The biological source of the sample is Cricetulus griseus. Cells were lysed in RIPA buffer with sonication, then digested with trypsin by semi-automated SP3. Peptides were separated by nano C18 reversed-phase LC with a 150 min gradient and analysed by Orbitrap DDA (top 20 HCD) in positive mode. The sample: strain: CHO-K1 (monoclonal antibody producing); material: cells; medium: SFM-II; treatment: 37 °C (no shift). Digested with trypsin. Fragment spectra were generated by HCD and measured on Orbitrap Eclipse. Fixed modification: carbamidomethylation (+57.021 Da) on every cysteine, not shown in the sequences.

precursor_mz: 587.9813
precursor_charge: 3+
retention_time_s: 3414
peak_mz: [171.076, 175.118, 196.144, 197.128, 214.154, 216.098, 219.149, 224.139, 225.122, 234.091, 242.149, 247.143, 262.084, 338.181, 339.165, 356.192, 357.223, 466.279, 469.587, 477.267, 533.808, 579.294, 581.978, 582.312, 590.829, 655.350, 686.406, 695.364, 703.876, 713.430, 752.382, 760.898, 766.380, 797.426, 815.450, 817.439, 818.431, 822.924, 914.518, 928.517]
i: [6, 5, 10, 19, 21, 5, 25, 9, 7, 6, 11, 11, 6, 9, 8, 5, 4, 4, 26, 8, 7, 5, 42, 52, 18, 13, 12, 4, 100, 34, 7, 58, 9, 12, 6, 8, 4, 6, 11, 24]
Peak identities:
175.118  y1 +R
797.426  y9
477.267  y10++ +R
533.808  y11++ +I
590.829  y12++ +N
655.350  y13++ +E
703.876  y14++ +P
469.587  y14+++
760.898  y15++ +N
817.439  y16++ +L
242.149  b2 +QL
356.192  b3 +N
357.223  y3-H2O
695.364  y14-NH3++
752.382  y15-NH3++
224.139  b2-H2O
225.122  b2-NH3
338.181  b3-H2O
339.165  b3-NH3
214.154  a2
581.978  p-H2O+++
582.312  p-NH3+++
Putative peptide: QLNPENIRPGGPGGLSR
Reliability: firm, 99%
Close rivals: none close
Mods: none; Formula: C74H124N26O24; Theoretical neutral mass: 1760.9282 Da; Mass error: -3.5 ppm; Matched intensity: 68%; Bond coverage: 9 of 16